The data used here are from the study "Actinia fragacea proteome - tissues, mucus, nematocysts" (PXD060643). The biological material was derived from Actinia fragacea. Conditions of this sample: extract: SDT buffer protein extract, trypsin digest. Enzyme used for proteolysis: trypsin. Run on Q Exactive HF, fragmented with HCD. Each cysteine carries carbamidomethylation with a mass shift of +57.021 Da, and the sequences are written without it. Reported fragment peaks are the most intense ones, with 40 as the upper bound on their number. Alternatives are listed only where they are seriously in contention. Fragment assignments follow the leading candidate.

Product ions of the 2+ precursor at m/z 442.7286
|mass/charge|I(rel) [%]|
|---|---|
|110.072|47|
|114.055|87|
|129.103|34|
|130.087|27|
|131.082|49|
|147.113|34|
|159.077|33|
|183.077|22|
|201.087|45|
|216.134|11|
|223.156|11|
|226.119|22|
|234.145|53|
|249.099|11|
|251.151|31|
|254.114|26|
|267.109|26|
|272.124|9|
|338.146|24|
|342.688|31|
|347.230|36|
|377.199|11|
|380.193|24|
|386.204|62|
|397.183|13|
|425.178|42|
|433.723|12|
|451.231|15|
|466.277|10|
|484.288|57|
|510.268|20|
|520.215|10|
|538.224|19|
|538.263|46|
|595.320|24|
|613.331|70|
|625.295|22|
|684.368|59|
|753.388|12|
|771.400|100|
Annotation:
110.072	imm H
114.055	b1
129.103	y1-H2O
130.087	y1-NH3
131.082	SA-CO internal
147.113	y1
159.077	SA internal
183.077	b2-H2O
201.087	b2
216.134	y2-H2O
223.156	HL-CO internal
234.145	y2
249.099	EH-H2O internal
251.151	HL internal
254.114	b3-H2O
267.109	EH internal
272.124	b3
338.146	AEH internal
342.688	y6++
347.230	y3
377.199	y7-H2O++
380.193	EHL internal
386.204	y7++
425.178	SAEH internal
433.723	p-H2O++
451.231	AEHL internal
466.277	y4-H2O
484.288	y4
520.215	b5-H2O
538.224	b5
595.320	y5-H2O
613.331	y5
684.368	y6
753.388	y7-H2O
771.400	y7
Putative peptide: [Acetyl]-ASAEHLSK
Confidence in the match: secure, 99%
Modified residues: acetylation on the N-terminus | Formula: C37H61N11O14 | Calculated monoisotopic mass: 883.4399 Da | Intensity explained: 91% | Backbone bonds with an ion: 7 of 7 | From protein: Tropomyosin-1-like (LOC116306804, A0A6P8J419) | Protein positions: 2-9 | Observed mass: 883.443 Da | Stretches of unproven order: none